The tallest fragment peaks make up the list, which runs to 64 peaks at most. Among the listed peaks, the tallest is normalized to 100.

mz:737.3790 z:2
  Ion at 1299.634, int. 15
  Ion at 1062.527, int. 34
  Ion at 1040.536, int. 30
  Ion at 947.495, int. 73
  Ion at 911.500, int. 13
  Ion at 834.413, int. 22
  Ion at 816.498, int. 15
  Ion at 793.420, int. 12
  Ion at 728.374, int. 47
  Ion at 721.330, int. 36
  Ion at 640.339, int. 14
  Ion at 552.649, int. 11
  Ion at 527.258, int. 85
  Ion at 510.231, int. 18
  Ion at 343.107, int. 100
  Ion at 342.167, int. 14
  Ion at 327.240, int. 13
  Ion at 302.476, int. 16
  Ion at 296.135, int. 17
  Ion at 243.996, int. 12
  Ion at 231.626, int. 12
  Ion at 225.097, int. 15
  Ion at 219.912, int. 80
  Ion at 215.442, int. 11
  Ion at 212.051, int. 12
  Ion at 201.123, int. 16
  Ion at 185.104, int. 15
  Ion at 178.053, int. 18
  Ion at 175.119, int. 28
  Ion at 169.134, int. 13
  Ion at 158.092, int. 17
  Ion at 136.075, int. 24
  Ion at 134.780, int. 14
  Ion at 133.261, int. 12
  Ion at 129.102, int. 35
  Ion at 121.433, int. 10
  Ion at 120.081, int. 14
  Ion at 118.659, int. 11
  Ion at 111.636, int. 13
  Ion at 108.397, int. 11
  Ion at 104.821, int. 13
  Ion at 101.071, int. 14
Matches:
- [Formyl]-RQVDLLSAEQMR - 0.85
Modified residues: formylation on the N-terminus
Elemental formula: C60H104N20O21S
Monoisotopic mass: 1472.7406 Da
Matched intensity: 49%
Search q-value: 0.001
Protein match: Keratin, type II cytoskeletal 1b (KRT77, Q7Z794)
Measured neutral mass: 1472.743 Da
Ion assignments: {"y1 +R": 175.119, "y6": 721.330, "y7 +L": 834.413, "y8 +L": 947.495, "y9 +D": 1062.527, "b1 +[Formyl]-R": 185.104, "b4 +QVD": 527.258, "b5 +L": 640.339, "b8 +LSA": 911.500, "b9 +E": 1040.536, "b11 +QM": 1299.634, "y1-NH3": 158.092, "b2-NH3": 296.135, "b4-NH3": 510.231, "parent-H2O++": 728.374, "int LS": 201.123, "immonium Q": 101.071}

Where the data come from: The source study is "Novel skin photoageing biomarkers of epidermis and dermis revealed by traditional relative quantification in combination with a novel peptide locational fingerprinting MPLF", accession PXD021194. Organism: Homo sapiens. Recorded for this sample: material: skin epidermis. Digestion was done with trypsin. Fragmentation was carried out by HCD, with Q Exactive as the instrument.